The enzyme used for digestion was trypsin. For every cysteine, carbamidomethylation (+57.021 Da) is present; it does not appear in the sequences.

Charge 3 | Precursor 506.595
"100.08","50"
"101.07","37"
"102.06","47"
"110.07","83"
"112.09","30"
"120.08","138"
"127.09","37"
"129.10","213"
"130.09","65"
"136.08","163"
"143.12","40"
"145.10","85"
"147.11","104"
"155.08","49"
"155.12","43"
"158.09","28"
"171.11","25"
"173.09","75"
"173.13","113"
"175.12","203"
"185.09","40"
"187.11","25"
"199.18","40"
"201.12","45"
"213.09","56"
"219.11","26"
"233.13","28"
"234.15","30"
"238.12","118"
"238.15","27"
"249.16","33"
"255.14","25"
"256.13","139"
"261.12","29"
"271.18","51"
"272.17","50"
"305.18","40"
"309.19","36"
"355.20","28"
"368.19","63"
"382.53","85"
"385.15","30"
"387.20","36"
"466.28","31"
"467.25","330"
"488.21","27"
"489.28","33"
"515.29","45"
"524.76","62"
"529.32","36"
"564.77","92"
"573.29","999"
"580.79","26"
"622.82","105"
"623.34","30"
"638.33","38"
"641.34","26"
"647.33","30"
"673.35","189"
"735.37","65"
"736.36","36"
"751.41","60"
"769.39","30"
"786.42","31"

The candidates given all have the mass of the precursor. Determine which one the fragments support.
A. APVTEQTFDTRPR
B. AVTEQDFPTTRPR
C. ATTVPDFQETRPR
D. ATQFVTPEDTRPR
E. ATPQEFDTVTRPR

C, ATTVPDFQETRPR. For the b and y ions, the match counts are 3 for A, 4 for B, 10 for C, 6 for D and 5 for E.

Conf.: confident, 99%
Ion assignments: 573.29 y9++, 467.25 y7++, 175.12 y1, 673.35 y11++, 256.13 b3-H2O, 120.08 imm(F), 173.13 internal TV-CO, 622.82 y10++, 564.77 y9-NH3++, 145.10 a2, 173.09 b2, 524.76 y8++, 213.09 internal PD, 272.17 y2, 155.08 b2-H2O, 102.06 imm(E), 201.12 internal TV, 185.09 internal PD-CO, 101.07 imm(Q), 529.32 y4, 387.20 internal ETR, 786.42 y6, 112.09 imm(R-NH3), 769.39 y6-NH3, 158.09 y1-NH3, 355.20 b4-H2O, 488.21 internal PDFQ, 641.34 y5-NH3, 255.14 y2-NH3